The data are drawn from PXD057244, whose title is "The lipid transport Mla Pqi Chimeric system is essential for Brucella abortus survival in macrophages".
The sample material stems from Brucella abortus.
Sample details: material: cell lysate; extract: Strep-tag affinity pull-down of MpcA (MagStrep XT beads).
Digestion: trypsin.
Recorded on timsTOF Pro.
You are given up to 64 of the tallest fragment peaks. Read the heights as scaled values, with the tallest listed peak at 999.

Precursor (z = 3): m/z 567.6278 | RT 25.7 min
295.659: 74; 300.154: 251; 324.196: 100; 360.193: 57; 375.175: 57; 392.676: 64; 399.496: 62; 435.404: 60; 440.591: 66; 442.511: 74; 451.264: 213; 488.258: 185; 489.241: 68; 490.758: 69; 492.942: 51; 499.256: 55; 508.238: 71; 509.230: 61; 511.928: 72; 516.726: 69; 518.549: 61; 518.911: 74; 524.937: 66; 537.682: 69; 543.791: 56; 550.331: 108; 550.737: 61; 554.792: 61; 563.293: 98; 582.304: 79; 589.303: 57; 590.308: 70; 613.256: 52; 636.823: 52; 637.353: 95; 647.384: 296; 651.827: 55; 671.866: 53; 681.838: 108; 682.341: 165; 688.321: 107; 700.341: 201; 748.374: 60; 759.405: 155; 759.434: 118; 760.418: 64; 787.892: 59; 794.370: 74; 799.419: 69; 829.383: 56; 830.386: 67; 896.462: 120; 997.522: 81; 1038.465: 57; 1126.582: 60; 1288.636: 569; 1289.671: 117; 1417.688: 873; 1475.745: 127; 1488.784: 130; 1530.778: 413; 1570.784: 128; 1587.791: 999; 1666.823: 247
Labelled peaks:
* 1587.791 = y15
* 1417.688 = y13
* 1288.636 = y12
* 1530.778 = y14
* 300.154 = GIE internal
* 700.341 = y13-H2O++
* 488.258 = y5
* 759.405 = y8
* 1570.784 = y15-NH3
* 896.462 = y9
* 563.293 = y11++
* 997.522 = y10
* 490.758 = y10-NH3++
* 360.193 = y3
* 589.303 = y6
* 499.256 = y10++
Leading candidate: IGIEYQTHGLTGANAR - 99%
PTMs: none; Formula: C73H117N23O24; Calculated monoisotopic mass: 1699.8642 Da; Precursor mass error: -1.5 ppm; Matched intensity: 51%; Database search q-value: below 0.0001; Species: Brucella abortus
Looks chimeric with: EPLGEDKDGNPVYLR (3+), giving y3 451.264, y4 550.331, y5 647.384, y13 1475.745